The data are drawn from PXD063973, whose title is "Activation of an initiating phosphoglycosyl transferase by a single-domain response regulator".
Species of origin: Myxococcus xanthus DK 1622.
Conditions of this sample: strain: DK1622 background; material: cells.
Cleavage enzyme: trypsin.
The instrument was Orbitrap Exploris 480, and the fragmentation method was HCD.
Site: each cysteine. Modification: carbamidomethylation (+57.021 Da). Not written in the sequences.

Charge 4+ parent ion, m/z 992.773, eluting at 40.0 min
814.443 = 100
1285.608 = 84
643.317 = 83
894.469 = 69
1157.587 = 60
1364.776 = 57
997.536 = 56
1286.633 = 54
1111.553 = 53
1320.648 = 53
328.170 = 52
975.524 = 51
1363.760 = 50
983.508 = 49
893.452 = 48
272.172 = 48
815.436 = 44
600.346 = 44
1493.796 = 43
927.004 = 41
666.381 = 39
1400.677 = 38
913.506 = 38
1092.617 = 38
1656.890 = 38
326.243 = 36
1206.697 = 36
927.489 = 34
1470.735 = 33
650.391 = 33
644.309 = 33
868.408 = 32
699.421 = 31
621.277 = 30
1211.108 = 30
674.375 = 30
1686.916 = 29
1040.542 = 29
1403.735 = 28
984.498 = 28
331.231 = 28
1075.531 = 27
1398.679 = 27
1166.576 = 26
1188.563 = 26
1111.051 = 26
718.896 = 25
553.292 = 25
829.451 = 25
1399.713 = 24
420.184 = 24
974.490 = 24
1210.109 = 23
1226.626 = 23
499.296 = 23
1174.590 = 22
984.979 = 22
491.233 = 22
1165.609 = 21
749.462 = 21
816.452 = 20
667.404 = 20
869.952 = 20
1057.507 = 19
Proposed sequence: VLLVGAGGLGCPASLALAQAGVGHLTLADPDCVDVTNLPR 0.90
Mods: only the fixed ones
Calculated monoisotopic mass: 3967.0659 Da
Matched intensity: 27%
Cleavages seen: 13 of 39
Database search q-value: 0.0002
Protein: ThiFdomain/MoeZ/MoeB domain protein (MXAN_4069, Q1D526)
Location: 23-62
Protein's organism: Myxococcus xanthus
Order not shown by the fragments: V1-L3, V4-G8, L9-C11, P12-L17, Q19-D29, D31-C32, N37-L38, P39-R40
Assigned peaks: 272.172 is y2 | 326.243 is b3 | 499.296 is y4 | 600.346 is y5 | 643.317 is y11^2 | 667.404 is b8 | 699.421 is y6 | 814.443 is y7 | 913.506 is y8 | 997.536 is b11 | 1174.590 is y22^2 | 1188.563 is y10 | 1210.109 is y23^2 | 1285.608 is y11
Another precursor seems to contribute: MPVYEGTLDNIVGYVIAK/2 at m/z 991.52, with 328.170 is b3 | 331.231 is y3 | 491.233 is b4 | 650.391 is y6